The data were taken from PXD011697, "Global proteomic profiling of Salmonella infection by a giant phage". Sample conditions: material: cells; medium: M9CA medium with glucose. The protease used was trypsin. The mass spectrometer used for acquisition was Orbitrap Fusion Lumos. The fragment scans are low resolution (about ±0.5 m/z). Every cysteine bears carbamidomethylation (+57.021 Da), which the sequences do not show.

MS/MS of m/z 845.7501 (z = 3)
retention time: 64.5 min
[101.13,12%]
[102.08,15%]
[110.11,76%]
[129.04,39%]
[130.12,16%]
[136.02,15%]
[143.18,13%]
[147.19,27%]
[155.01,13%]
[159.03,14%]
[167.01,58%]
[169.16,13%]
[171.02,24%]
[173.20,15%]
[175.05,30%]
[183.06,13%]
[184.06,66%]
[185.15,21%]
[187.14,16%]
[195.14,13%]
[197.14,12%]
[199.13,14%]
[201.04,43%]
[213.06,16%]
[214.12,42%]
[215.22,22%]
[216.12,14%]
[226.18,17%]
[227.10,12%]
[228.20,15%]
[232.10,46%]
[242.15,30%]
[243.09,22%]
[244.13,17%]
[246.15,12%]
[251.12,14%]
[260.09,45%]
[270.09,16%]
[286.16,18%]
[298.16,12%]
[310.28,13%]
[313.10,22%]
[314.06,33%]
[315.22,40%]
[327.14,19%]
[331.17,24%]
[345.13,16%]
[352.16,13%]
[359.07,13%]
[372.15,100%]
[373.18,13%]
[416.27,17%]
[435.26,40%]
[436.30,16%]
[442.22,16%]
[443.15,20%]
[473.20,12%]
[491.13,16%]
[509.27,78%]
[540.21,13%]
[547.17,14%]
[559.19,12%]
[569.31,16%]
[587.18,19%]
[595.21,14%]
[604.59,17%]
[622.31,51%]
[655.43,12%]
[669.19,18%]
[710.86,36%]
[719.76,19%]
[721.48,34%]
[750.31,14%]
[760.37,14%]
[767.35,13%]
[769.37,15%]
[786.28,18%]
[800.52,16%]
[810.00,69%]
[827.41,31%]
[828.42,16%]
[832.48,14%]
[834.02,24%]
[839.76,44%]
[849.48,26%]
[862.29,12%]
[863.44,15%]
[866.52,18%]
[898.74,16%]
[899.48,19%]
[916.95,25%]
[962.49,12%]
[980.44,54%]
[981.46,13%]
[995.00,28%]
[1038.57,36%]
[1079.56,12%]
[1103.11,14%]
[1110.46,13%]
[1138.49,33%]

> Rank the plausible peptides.
QMAESGVTLHGDETVMQVLHGPAK
How sure: 0.99

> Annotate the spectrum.
110.11 = imm(H) | 129.04 = y1-H2O | 147.19 = y1 | 232.10 = a2 | 260.09 = b2 | 298.16 = y3-NH3 | 313.10 = b3-H2O | 314.06 = b3-NH3 | 315.22 = y3 | 331.17 = b3 | 372.15 = y4 | 373.18 = y4 isotope | 443.15 = b4-NH3 | 509.27 = y5 | 547.17 = b5 | 587.18 = b6-NH3 | 622.31 = y6 | 655.43 = y12^2 | 721.48 = y7 | 786.28 = b8-H2O | 810.00 = y15^2 | 832.48 = y8-NH3 | 839.76 = parent-H2O^3 | 849.48 = y8 | 866.52 = y16^2 | 916.95 = y17^2 | 962.49 = y9-H2O | 980.44 = y9 | 981.46 = y9 isotope | 995.00 = y19^2 | 1038.57 = y20^2 | 1079.56 = y10 | 1103.11 = y21^2 | 1138.49 = y22^2

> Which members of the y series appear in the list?
y1, y3, y4, y5, y6, y7, y8, y9, y10, y12, y15, y16, y17, y19, y20, y21 and y22.

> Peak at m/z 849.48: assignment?
The signal at m/z 849.48 corresponds to y8, namely the last 8 residues (QVLHGPAK), charge 1+.

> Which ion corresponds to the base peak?
m/z 372.15, ion y4, the last 4 residues (GPAK), charge 1+.